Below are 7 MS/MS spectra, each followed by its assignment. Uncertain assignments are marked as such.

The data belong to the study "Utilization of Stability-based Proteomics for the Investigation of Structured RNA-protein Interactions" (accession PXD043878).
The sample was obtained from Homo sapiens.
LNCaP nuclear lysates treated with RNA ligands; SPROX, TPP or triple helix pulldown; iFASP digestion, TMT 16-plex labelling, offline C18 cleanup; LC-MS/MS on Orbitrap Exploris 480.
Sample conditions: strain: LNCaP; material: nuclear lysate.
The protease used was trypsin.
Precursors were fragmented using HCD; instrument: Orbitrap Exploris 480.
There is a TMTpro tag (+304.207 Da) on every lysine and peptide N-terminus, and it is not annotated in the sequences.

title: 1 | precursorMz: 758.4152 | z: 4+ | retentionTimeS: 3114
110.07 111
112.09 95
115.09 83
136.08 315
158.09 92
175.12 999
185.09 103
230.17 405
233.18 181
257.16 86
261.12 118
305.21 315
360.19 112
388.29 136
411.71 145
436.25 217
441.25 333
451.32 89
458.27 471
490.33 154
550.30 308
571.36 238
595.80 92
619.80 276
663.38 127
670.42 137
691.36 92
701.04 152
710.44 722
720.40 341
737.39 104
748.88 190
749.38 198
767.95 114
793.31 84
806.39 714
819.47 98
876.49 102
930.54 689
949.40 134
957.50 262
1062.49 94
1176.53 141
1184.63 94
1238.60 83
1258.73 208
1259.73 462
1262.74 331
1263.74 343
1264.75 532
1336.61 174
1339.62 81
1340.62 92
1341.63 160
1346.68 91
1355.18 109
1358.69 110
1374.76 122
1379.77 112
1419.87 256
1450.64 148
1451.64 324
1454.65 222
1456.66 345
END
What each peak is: no ion series assigned
Rank 1: not identified

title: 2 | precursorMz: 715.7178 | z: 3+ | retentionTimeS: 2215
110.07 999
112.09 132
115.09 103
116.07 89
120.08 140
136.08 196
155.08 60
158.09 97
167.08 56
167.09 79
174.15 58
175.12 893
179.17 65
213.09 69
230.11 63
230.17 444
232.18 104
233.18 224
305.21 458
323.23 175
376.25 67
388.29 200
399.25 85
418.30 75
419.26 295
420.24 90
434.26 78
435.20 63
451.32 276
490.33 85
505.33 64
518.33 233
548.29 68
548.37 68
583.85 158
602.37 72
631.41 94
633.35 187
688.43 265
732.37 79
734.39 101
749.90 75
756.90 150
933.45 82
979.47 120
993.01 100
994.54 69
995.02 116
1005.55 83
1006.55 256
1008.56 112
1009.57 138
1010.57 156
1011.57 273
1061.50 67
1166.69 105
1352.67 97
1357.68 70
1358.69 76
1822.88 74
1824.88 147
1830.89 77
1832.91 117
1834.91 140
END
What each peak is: no ion series assigned
Rank 1: no reliable match

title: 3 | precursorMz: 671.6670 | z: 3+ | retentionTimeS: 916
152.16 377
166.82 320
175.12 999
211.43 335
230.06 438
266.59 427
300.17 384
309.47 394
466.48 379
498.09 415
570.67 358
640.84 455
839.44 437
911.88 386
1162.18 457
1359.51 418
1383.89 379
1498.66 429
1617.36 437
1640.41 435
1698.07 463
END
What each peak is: no ion series assigned
Rank 1: unidentified

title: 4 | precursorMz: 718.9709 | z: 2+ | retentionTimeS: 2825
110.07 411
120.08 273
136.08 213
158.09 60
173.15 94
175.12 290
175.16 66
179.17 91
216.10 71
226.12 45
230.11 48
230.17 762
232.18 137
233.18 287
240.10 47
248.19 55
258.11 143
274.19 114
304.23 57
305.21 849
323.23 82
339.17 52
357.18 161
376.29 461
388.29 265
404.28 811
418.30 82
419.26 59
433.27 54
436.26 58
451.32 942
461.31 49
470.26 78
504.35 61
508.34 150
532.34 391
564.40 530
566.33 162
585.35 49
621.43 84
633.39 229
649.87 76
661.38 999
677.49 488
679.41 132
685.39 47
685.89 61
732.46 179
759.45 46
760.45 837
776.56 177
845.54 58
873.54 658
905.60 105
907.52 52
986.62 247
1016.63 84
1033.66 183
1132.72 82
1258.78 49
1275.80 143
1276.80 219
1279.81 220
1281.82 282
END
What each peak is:
m/z 661.38: b3
m/z 451.32: y1
m/z 305.21: whole tag
m/z 760.45: b4
m/z 404.28: b1
m/z 873.54: b5
m/z 564.40: y2
m/z 677.49: y3
m/z 376.29: a1
m/z 532.34: b2
m/z 986.62: b6
m/z 633.39: a3
m/z 1033.66: y6
m/z 732.46: a4
m/z 776.56: y4
m/z 357.18: internal QEV
m/z 258.11: internal QE
m/z 905.60: y5
m/z 1016.63: y6-NH3
m/z 470.26: internal QEVL
m/z 504.35: a2
m/z 845.54: a5
m/z 339.17: internal QEV-H2O
m/z 230.11: internal QE-CO
m/z 240.10: internal QE-H2O
Rank 1: VQEVLLK
Probability correct: 90%

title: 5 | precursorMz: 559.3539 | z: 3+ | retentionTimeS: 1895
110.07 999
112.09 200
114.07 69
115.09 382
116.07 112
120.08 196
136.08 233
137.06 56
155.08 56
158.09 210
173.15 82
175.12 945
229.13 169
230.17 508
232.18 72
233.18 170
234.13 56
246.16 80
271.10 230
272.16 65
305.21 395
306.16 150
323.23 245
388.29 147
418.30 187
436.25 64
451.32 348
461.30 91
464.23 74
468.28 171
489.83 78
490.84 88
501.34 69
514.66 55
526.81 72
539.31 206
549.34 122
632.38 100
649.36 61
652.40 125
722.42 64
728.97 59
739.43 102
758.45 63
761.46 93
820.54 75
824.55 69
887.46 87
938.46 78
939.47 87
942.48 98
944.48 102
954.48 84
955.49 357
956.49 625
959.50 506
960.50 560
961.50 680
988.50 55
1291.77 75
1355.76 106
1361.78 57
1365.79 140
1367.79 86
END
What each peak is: no ion series assigned
Rank 1: unassigned

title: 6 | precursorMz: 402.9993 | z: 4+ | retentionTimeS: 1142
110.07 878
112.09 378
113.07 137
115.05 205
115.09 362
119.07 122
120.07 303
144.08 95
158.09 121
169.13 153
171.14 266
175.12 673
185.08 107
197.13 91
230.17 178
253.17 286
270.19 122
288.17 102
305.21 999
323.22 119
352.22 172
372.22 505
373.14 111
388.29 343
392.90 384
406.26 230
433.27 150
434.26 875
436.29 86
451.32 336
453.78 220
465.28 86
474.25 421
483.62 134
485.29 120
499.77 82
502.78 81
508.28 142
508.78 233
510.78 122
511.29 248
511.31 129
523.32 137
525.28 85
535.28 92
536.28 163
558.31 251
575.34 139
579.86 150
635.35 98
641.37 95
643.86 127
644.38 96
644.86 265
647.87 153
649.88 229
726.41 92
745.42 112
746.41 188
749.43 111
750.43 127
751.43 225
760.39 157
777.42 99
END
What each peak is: no ion series assigned
Rank 1: no peptide assigned

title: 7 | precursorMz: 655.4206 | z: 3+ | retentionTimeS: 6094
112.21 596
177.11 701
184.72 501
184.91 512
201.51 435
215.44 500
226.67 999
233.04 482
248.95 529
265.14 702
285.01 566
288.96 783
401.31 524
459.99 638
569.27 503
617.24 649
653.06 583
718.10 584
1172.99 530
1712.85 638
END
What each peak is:
m/z 569.27: y4
Rank 1: IKKLHQER
Probability correct: 60%
Close rivals: none of these (prob. 40%)